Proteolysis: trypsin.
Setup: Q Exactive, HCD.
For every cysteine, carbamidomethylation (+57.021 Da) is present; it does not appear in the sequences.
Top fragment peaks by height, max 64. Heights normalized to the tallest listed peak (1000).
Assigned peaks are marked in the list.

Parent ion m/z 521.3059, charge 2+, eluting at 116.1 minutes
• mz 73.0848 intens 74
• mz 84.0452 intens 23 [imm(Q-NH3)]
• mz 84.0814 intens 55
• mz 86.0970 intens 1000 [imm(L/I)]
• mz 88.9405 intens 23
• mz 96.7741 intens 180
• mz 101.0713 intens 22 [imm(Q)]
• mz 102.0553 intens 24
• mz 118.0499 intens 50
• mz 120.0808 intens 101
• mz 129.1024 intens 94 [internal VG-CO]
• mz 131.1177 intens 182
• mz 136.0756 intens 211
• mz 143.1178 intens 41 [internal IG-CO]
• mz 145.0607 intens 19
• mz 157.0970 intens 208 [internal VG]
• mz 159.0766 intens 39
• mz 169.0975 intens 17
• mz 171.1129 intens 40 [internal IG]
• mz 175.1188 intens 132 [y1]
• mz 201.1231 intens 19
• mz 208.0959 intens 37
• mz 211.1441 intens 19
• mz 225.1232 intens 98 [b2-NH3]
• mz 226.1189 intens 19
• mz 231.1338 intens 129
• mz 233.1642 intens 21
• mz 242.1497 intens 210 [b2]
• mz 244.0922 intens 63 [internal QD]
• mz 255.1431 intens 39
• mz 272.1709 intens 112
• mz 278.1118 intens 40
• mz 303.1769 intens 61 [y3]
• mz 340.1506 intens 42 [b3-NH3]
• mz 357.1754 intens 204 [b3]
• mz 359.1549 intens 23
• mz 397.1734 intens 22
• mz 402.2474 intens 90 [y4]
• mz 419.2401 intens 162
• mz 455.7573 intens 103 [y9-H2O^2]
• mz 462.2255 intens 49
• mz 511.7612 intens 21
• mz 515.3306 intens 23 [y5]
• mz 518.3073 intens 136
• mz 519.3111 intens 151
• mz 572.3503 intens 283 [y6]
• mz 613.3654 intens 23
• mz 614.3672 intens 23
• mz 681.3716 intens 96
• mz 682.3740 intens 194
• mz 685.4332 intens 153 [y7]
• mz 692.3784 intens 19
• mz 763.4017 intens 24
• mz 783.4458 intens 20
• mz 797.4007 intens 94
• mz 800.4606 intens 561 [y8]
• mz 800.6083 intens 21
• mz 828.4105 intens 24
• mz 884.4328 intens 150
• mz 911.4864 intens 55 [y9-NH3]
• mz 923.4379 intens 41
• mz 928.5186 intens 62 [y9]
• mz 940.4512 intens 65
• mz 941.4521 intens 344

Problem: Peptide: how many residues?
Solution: Peptide length = 10 residues.

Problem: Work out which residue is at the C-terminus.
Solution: Residue: arginine (R).

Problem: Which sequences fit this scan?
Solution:
* IQDIGLVGAR 99%

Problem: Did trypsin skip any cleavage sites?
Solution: No site was missed.